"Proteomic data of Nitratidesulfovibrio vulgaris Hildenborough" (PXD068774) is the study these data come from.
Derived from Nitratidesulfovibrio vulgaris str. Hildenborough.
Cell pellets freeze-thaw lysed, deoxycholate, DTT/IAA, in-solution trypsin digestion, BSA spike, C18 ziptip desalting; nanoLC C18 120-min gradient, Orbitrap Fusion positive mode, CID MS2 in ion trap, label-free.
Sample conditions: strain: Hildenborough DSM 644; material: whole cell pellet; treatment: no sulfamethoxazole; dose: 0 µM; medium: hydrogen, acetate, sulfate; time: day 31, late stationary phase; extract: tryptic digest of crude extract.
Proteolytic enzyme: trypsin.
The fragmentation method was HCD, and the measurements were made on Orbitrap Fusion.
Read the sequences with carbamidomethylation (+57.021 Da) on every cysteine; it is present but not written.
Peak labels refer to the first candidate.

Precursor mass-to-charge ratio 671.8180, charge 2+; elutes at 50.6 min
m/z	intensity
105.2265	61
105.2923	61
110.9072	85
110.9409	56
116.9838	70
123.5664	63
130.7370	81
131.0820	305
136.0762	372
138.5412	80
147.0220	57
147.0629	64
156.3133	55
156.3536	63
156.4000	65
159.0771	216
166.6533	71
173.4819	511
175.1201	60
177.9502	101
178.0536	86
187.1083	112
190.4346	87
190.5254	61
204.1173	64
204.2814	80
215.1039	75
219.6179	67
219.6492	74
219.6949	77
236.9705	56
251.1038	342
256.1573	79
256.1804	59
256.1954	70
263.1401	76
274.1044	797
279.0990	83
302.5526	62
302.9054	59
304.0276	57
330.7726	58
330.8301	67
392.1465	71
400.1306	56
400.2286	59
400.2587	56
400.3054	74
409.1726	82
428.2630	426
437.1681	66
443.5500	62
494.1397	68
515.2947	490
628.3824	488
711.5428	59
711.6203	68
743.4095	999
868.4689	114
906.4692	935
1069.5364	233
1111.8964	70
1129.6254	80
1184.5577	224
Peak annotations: 743.4095 = y7, 906.4692 = y8, 274.1044 = b3, 515.2947 = y5, 628.3824 = y6, 428.2630 = y4, 136.0762 = immonium Y, 251.1038 = internal DY-CO, 131.0820 = a2, 1069.5364 = y9, 1184.5577 = y10, 159.0771 = b2, 279.0990 = internal DY, 409.1726 = a4, 437.1681 = b4, 175.1201 = y1
Match: SADYYDLSPVGR (almost certain)
Theoretical neutral mass: 1341.6201 Da | Error: +1.0 ppm | Share of listed intensity explained: 62% | Backbone bonds with an ion: 8 of 11 | From protein: DNA-directed RNA polymerase subunit beta (rpoB, Q727C7) | Measured neutral mass: 1341.621 Da | Residues the ladder does not order: S1-A2, P9-G11